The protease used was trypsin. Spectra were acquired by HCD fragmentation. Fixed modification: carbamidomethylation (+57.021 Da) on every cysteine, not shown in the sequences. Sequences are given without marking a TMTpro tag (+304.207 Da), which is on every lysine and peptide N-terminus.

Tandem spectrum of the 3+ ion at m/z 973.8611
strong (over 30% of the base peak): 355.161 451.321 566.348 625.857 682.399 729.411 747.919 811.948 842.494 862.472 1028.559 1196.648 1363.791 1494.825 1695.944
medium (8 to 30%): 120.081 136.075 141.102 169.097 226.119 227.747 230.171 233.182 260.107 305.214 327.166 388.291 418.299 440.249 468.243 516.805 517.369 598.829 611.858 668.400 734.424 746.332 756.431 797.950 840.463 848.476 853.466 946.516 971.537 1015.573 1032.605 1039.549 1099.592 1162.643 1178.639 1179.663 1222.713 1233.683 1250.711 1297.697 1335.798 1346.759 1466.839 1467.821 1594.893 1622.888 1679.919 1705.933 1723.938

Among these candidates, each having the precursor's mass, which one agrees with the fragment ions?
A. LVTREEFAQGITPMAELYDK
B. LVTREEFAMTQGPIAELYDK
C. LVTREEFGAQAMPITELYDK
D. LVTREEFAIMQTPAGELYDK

Answer: D
How many b and y ions does each candidate match? 13 for A, 13 for B, 11 for C and 27 for D.

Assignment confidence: confident
Peak annotations:
120.08 imm F
136.08 imm Y
141.10 int(PA-CO)
169.10 int(PA)
226.12 int(PAG)
260.11 int(MQ)
305.21 cleaved tag
327.17 int(QTP)
355.16 int(PAGE)
418.30 b1
451.32 y1
468.24 int(PAGEL)
516.81 b6(2+)
517.37 b2
566.35 y2
598.83 y8(2+)
625.86 b8(2+)
682.40 b9(2+)
729.41 y3
747.92 b10(2+)
811.95 b11(2+)
842.49 y4
853.47 b12-H2O(2+)
862.47 b12(2+)
946.52 b14(2+)
971.54 y5
1015.57 b6-NH3
1028.56 y6
1032.61 b6
1039.55 b16(2+)
1099.59 y7
1162.64 b7-NH3
1178.64 y8-H2O
1179.66 b7
1196.65 y8
1222.71 a8
1233.68 b8-NH3
1250.71 b8
1297.70 y9
1335.80 a9
1346.76 b9-NH3
1363.79 b9
1466.84 a10
1494.83 b10
1594.89 a11
1622.89 b11
1695.94 a12
1705.93 b12-H2O
1723.94 b12